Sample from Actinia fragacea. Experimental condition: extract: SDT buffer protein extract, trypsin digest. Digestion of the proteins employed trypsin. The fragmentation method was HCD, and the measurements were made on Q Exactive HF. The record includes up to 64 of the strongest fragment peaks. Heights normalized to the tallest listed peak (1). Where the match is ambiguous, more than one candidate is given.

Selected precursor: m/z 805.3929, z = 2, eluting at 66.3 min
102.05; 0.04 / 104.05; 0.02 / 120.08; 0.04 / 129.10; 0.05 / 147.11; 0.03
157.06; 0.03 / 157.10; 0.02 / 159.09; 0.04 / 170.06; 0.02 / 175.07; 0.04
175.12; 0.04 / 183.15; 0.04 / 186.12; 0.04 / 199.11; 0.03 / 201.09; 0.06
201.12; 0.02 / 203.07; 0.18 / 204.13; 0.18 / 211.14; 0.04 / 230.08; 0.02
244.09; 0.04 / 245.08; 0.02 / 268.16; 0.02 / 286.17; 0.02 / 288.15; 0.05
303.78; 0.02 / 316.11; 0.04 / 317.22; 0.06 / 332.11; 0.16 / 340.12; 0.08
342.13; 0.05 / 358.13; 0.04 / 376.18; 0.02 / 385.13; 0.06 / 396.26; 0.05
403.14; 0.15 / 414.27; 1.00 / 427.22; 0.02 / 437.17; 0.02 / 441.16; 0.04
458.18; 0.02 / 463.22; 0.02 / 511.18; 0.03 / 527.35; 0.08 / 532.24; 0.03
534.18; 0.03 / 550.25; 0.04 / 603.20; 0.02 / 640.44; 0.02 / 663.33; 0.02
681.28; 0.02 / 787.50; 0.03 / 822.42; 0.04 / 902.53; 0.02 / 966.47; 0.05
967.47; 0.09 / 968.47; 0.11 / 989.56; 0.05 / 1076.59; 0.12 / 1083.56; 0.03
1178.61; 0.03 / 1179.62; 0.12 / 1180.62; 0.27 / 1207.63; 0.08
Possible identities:
1) SDEAMSSDFLIPLGK, 99%
Modifications: none
Neutral mass: 1608.771 Da
Peaks accounted for: 147.11 (y1); 204.13 (y2); 317.22 (y3); 414.27 (y4); 527.35 (y5); 640.44 (y6); 787.50 (y7); 902.53 (y8); 989.56 (y9); 1076.59 (y10); 1207.63 (y11); 203.07 (b2); 332.11 (b3); 403.14 (b4); 534.18 (b5); 129.10 (y1-H2O); 186.12 (y2-H2O); 396.26 (y4-H2O); 385.13 (b4-H2O); 603.20 (b6-H2O); 175.07 (a2); 183.15 (internal-IP-CO); 201.09 (internal-EA); 211.14 (internal-IP); 245.08 (internal-DE); 268.16 (internal-PLG); 316.11 (internal-DEA); 376.18 (internal-DFL); 437.17 (internal-SSDF); 463.22 (internal-SDFL); 102.05 (imm E); 104.05 (imm M); 120.08 (imm F)